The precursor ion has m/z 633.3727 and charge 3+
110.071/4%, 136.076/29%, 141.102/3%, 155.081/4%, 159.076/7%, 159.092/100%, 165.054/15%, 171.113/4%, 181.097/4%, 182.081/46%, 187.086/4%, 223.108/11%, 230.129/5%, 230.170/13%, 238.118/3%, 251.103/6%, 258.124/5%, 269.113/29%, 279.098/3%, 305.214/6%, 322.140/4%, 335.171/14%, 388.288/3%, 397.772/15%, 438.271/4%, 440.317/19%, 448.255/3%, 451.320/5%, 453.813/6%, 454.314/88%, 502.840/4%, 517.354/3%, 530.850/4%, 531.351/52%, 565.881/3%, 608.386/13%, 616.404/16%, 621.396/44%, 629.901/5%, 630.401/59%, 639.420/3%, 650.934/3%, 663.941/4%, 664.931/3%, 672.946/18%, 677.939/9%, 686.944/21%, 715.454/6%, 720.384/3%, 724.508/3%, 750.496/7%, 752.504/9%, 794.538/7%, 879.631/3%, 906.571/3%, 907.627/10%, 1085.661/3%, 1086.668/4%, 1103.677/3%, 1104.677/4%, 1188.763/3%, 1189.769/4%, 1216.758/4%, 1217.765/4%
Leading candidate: (tmtpro)-GK(tmtpro)LPGPTLWASY - almost certain, 99%
Formula: C78[13C]14H142N16[15N]4O22 | Calculated mass: 1897.0959 Da | Precursor error: +0.2 ppm | Explained intensity: 68% | Backbone bonds with an ion: 8 of 11 | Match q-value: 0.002 | Protein: Adenine phosphoribosyltransferase (APRT, P07741) | Location: 90-101 | Taxon: Homo sapiens | Specificity: one end was not made by the enzyme
Labelled peaks:
136.076: Imm-Y
155.081: internal PG
159.076: internal AS
159.092: Imm-W
182.081: y1
230.129: internal WA-CO
251.103: y2-H2O
258.124: internal WA
269.113: y2
305.214: cleaved tag
322.140: y3-H2O
397.772: b2^2+
454.314: b3^2+
502.840: b4^2+
531.351: b5^2+
621.396: b7-H2O^2+
630.401: b7^2+
677.939: b8-H2O^2+
686.944: b8^2+
794.538: b2
879.631: a3
907.627: b3

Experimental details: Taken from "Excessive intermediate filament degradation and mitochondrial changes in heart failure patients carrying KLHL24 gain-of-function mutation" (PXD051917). Taxon: Homo sapiens. The proteins had been digested by trypsin. Mass spectrometer Orbitrap Exploris 480, fragmentation HCD.